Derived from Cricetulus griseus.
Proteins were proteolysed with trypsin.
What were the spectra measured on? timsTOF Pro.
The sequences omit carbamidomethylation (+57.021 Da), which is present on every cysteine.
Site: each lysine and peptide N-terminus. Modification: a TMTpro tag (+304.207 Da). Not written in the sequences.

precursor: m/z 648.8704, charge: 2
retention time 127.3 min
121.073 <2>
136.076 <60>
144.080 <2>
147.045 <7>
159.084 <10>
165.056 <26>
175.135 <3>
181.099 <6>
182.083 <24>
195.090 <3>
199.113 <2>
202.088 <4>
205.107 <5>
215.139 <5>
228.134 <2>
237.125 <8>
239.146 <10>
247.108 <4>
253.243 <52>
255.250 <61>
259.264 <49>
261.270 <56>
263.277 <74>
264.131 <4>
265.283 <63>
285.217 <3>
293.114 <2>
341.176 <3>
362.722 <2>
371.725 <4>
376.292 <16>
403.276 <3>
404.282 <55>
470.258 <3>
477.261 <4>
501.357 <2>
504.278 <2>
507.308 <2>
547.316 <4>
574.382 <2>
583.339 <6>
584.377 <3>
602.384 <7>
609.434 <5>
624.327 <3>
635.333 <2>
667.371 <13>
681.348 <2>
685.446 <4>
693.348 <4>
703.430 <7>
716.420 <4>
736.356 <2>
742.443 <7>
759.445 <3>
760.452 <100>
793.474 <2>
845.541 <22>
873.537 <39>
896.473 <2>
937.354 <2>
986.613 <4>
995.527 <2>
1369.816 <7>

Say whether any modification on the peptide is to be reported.
No.

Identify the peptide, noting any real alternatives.
* VPTTGIIEY: very strong, 99%

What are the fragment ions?
760.45 -> b5; 136.08 -> Y immonium; 404.28 -> b1; 873.54 -> b6; 182.08 -> y1; 845.54 -> a6; 376.29 -> a1; 602.38 -> b3; 703.43 -> b4; 742.44 -> b5-H2O; 986.61 -> b7; 470.26 -> int. PTTGI; 584.38 -> b3-H2O; 293.11 -> y2-H2O; 574.38 -> a3

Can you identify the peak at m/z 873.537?
m/z 873.537 is b6: the first 6 residues (VPTTGI), charge 1+.

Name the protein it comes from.
Guanine nucleotide-binding protein subunit alpha (GNA11, Q3HR09), residues 184 to 192 (not unique: other genes encoding it, 5).